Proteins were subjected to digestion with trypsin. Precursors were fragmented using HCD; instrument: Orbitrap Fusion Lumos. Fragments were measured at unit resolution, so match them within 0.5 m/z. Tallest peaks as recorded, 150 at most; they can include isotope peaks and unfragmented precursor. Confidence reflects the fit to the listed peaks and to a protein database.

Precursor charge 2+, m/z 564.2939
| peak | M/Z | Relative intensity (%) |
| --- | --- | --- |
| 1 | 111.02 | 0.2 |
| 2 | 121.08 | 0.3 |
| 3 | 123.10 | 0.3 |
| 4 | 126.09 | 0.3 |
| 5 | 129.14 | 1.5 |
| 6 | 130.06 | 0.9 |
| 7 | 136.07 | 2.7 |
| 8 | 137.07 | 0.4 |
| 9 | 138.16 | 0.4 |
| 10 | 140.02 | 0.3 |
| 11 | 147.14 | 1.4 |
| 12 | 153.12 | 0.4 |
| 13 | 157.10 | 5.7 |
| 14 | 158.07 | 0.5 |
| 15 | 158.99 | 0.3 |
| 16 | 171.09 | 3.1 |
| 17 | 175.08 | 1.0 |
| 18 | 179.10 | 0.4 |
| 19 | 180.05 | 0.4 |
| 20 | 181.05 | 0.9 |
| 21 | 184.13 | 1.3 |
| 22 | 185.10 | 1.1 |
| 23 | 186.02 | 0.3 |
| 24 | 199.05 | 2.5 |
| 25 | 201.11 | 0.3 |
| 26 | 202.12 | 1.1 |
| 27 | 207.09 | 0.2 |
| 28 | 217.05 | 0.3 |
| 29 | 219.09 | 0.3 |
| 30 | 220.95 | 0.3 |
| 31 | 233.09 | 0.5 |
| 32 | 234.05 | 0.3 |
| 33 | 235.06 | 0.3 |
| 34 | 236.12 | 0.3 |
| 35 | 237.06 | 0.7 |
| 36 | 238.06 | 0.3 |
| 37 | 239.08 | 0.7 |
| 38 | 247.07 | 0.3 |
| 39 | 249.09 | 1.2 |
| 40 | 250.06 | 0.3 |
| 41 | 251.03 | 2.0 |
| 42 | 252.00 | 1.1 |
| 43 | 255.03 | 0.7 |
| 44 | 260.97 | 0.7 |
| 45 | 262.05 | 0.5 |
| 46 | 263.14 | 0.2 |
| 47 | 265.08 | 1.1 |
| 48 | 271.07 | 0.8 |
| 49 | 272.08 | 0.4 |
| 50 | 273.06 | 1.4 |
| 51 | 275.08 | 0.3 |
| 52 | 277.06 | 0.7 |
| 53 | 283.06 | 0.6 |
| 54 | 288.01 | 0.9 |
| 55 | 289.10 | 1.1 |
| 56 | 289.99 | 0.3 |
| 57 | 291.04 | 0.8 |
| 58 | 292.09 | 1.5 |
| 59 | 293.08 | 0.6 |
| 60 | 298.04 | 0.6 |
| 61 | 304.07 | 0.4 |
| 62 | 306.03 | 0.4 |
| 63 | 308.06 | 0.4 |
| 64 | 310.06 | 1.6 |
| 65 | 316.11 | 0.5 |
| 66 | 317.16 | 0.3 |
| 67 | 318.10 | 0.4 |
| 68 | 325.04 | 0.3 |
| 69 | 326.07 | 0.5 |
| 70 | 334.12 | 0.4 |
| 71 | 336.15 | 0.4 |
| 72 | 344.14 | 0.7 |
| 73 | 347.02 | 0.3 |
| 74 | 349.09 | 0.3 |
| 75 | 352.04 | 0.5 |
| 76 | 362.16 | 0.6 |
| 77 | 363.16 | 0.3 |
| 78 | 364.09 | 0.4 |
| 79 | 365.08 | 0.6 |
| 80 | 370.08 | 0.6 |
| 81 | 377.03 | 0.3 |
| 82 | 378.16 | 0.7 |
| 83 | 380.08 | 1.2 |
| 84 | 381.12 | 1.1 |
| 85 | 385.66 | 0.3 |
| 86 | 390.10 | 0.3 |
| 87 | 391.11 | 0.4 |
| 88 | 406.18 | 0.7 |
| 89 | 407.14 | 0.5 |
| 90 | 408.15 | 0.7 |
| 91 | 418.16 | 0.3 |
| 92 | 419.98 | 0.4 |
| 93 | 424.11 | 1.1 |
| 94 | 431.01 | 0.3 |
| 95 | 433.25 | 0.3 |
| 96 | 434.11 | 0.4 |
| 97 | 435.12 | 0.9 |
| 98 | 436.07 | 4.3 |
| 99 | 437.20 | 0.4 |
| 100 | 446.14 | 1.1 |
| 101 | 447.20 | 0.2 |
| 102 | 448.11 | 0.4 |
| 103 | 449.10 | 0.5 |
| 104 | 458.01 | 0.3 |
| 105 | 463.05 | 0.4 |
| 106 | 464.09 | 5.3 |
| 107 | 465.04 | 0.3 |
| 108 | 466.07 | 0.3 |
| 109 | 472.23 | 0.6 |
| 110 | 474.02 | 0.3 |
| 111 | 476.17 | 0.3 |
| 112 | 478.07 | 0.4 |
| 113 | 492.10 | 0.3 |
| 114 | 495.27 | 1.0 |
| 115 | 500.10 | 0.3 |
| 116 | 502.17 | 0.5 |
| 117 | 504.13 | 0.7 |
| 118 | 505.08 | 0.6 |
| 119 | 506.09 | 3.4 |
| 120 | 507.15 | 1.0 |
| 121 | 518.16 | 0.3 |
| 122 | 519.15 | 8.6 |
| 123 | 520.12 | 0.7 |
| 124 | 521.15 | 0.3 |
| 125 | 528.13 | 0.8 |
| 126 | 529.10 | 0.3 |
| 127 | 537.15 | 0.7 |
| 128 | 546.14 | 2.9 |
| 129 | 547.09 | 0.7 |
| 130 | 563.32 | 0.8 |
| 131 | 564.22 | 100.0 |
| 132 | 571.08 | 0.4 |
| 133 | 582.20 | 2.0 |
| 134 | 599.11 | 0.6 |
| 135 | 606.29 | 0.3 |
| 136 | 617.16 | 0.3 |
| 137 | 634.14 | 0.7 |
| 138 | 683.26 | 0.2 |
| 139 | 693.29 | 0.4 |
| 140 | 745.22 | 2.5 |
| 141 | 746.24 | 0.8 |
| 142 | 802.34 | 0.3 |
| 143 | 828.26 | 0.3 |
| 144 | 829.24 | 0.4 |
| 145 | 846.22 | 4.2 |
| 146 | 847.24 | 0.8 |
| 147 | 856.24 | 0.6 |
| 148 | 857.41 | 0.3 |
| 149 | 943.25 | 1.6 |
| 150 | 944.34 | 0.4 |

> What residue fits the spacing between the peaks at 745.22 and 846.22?
A residue mass of 101.05, that of threonine (T), matches the observed gap of 101.00.

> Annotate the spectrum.
147.14 [y1]; 310.06 [y2]; 381.12 [y3]; 495.27 [y4]; 582.20 [y5]; 745.22 [y6]; 846.22 [y7]; 943.25 [y8]; 546.14 [b5]; 292.09 [y2-18]; 478.07 [y4-17]; 828.26 [y7-18]; 829.24 [y7-17]; 365.08 [b4-18]; 528.13 [b5-18]; 157.10 [a2]; 136.07 [Y immonium]; 529.10 [b5-18+i]; 547.09 [b5+i]; 746.24 [y6+i]; 847.24 [y7+i]; 944.34 [y8+i]

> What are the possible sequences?
1. AIPTYSNAYK 99%

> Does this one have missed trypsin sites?
No missed cleavages.